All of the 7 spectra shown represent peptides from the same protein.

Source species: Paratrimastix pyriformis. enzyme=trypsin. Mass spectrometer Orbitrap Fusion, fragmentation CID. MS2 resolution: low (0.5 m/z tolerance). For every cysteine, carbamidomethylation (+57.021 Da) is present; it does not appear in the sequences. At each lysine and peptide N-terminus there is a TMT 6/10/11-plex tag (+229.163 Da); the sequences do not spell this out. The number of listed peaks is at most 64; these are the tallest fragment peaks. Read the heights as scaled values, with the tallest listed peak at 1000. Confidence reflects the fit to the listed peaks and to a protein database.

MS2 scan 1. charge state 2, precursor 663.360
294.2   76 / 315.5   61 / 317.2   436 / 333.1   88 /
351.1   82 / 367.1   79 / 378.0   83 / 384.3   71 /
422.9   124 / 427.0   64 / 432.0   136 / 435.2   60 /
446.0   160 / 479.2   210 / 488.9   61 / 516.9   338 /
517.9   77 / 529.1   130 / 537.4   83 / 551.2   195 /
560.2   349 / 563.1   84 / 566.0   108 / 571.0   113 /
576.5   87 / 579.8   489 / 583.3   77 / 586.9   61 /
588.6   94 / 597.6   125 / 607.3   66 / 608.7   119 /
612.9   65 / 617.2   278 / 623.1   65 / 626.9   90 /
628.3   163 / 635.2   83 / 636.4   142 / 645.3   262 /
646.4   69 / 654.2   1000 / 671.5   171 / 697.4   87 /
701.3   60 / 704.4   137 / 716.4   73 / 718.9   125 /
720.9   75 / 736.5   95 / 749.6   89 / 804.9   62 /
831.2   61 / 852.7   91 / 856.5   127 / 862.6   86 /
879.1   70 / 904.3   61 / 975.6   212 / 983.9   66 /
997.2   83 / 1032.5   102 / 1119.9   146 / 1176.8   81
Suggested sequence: IWVFSLGSGM (99%)
Annotation: y(3) (294.2) | y(4) (351.1) | y(6) (551.2) | b(3) (628.3) | b(5) (862.6) | b(6) (975.6) | b(7) (1032.5) | y(4)-H2O (333.1) | precursor-H2O 2+ (654.2)

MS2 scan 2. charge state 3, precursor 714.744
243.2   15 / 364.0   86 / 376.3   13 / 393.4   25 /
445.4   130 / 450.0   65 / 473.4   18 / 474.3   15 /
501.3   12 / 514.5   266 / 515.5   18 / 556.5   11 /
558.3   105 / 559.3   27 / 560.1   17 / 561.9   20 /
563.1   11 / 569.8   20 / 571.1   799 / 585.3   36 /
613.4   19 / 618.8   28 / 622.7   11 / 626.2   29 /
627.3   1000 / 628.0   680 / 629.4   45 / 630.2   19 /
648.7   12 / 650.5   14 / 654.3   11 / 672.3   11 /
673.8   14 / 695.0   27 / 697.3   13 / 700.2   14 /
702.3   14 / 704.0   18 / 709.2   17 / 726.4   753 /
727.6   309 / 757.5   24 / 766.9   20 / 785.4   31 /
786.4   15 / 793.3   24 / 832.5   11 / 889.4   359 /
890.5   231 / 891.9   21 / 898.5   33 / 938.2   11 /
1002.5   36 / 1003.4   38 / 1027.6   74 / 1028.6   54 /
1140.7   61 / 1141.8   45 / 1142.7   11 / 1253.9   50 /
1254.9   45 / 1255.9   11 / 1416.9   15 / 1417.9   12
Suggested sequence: LGGQSLLELIYPAPTANR (99%)
Annotation: y(5) (558.3) | y(6) (629.4) | y(7) (726.4) | y(7) 2+ (364.0) | y(8) (889.4) | y(8) 2+ (445.4) | y(9) (1002.5) | b(4) (585.3) | b(6) (785.4) | b(7) (898.5) | b(8) (1027.6) | b(8) 2+ (514.5) | b(9) (1140.7) | b(9) 2+ (571.1) | b(10) (1253.9) | b(10) 2+ (627.3) | y(5) iso1 (559.3) | y(6) iso1 (630.2) | y(7) iso1 (727.6) | b(6) iso1 (786.4) | y(8) iso1 (890.5) | b(8) iso1 (1028.6) | b(9) iso1 (1141.8) | b(10) iso1 (1254.9)

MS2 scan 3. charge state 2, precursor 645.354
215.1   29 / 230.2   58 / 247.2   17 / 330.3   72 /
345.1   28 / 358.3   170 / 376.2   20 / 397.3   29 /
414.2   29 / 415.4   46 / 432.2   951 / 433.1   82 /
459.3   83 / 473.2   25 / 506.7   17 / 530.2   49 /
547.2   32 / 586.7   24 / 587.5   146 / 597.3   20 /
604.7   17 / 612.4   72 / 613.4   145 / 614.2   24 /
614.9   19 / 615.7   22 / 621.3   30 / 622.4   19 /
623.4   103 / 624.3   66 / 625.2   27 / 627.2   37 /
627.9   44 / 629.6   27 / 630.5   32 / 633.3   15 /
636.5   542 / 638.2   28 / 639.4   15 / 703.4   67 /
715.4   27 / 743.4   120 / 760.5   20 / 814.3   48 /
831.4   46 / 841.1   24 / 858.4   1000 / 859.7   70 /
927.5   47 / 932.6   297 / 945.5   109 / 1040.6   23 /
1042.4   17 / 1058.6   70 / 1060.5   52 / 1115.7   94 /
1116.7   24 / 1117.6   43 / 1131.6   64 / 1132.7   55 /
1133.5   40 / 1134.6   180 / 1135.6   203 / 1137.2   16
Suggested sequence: QTQGVDSIGR (99%)
Annotation: y(3) (345.1) | y(4) (432.2) | y(5) (547.2) | y(7) (703.4) | y(8) (831.4) | y(9) (932.6) | b(1) (358.3) | b(2) (459.3) | b(3) (587.5) | b(5) (743.4) | b(6) (858.4) | b(7) (945.5) | b(8) (1058.6) | b(9) (1115.7) | y(2)-NH3 (215.1) | y(4)-NH3 (415.4) | b(7)-H2O (927.5) | b(8)-H2O (1040.6) | a(1) (330.3) | a(5) (715.4) | precursor-H2O 2+ (636.5) | y(4) iso1 (433.1) | b(9) iso1 (1116.7)

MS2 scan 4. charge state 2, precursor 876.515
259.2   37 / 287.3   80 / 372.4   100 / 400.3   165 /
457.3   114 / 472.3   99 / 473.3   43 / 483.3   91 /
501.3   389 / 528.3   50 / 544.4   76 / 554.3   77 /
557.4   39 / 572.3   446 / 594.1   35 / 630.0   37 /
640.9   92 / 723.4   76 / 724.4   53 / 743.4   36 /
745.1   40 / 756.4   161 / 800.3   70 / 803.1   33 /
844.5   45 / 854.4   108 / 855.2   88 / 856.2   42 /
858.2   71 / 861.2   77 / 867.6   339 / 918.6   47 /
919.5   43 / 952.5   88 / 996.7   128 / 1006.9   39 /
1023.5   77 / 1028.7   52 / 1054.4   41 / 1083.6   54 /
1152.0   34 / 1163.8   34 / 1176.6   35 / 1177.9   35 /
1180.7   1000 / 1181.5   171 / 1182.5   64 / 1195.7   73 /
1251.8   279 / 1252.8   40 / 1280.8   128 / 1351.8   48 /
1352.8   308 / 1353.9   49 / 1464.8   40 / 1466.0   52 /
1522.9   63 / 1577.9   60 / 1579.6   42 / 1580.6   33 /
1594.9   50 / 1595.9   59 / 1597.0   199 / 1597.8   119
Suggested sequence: GLTAPSPVAQEALLR (99%)
Annotation: y(4) (472.3) | y(7) (800.3) | y(9) (996.7) | y(10) (1083.6) | y(11) (1180.7) | y(12) (1251.8) | y(13) (1352.8) | y(14) (1466.0) | b(1) (287.3) | b(2) (400.3) | b(3) (501.3) | b(4) (572.3) | b(6) (756.4) | b(8) (952.5) | b(9) (1023.5) | b(11) (1280.8) | b(12) (1351.8) | b(13) (1464.8) | b(14) (1577.9) | b(3)-H2O (483.3) | b(4)-H2O (554.3) | a(1) (259.2) | a(2) (372.4) | a(4) (544.4) | precursor-H2O 2+ (867.6) | y(11) iso1 (1181.5) | y(13) iso1 (1353.9)

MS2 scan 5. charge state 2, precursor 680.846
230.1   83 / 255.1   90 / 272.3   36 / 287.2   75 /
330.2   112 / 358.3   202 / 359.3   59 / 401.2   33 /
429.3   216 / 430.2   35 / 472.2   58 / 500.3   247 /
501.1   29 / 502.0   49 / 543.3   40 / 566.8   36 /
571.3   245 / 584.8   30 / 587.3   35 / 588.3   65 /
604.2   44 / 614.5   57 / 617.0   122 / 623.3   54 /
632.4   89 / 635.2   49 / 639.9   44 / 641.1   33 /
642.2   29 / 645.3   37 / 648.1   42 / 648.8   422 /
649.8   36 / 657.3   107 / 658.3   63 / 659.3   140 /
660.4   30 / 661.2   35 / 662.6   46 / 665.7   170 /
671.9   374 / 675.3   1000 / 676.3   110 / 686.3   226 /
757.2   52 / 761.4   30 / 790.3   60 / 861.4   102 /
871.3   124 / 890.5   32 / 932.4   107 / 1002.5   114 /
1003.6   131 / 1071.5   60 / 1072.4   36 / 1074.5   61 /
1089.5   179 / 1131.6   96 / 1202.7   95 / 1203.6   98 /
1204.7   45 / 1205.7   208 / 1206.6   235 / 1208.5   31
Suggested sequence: GAAAADANMSPR (99%)
Annotation: y(2) (272.3) | y(5) (604.2) | y(6) (675.3) | y(7) (790.3) | y(8) (861.4) | y(9) (932.4) | y(10) (1003.6) | y(11) (1074.5) | b(1) (287.2) | b(2) (358.3) | b(3) (429.3) | b(4) (500.3) | b(5) (571.3) | b(6) (686.3) | b(8) (871.3) | b(9) (1002.5) | b(10) (1089.5) | y(2)-NH3 (255.1) | y(5)-NH3 (587.3) | y(6)-H2O (657.3) | b(10)-H2O (1071.5) | a(2) (330.2) | a(3) (401.2) | a(5) (543.3) | precursor-H2O 2+ (671.9) | b(3) iso1 (430.2) | y(6) iso1 (676.3)

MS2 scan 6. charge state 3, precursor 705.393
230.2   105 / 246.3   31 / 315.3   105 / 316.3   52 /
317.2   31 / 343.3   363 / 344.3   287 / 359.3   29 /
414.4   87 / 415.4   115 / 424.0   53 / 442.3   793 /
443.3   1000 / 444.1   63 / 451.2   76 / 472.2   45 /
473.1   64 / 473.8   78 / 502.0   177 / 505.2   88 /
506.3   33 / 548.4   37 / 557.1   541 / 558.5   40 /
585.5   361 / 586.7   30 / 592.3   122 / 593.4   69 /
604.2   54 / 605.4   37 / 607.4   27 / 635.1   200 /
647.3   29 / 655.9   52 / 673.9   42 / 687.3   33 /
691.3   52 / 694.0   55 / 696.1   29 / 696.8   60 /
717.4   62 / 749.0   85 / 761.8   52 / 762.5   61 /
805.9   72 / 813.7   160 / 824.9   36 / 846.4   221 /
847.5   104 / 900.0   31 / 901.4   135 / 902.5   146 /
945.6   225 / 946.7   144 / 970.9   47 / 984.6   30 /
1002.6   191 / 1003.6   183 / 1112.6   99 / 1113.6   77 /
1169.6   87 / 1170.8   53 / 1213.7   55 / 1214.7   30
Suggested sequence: QVFIEVGPNPVLSGMAAR (99%)
Annotation: y(2) (246.3) | y(5) (505.2) | y(6) (592.3) | y(9) (901.4) | y(9) 2+ (451.2) | y(11) (1112.6) | y(11) 2+ (557.1) | y(12) (1169.6) | y(12) 2+ (585.5) | y(13) 2+ (635.1) | b(3) (604.2) | b(4) (717.4) | b(5) (846.4) | b(6) (945.6) | b(7) (1002.6) | b(7) 2+ (502.0) | b(9) (1213.7) | b(9) 2+ (607.4) | b(10) 2+ (655.9) | y(7)-H2O (687.3) | y(9)-H2O 2+ (442.3) | b(7)-H2O (984.6) | b(14)-H2O 2+ (824.9) | y(5) iso1 (506.3) | b(5) iso1 (847.5) | b(6) iso1 (946.7) | y(11) iso1 (1113.6) | y(12) iso1 (1170.8) | b(9) iso1 (1214.7)

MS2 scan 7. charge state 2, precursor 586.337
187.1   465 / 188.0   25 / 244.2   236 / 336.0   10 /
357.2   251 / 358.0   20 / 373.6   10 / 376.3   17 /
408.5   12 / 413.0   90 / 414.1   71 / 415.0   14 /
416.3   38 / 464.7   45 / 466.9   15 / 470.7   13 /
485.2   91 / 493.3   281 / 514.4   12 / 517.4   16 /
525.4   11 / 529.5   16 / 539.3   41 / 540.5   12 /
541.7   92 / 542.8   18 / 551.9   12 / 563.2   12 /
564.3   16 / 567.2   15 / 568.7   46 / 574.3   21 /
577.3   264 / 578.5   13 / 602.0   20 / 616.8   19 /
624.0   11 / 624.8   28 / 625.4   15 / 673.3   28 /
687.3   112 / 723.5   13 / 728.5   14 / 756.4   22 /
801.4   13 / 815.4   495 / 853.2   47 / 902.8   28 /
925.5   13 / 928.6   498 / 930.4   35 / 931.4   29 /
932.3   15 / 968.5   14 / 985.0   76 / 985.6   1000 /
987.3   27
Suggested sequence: WTGLQLGPA (99%)
Annotation: y(2) (187.1) | y(3) (244.2) | y(4) (357.2) | y(5) (485.2) | y(8) (756.4) | b(1) (416.3) | b(3) (574.3) | b(4) (687.3) | b(5) (815.4) | b(6) (928.6) | b(7) (985.6) | precursor-H2O 2+ (577.3)

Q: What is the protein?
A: Narbonolide/10-deoxymethynolide synthase PikA1 (PAPYR_8948, A0ABQ8U9J5).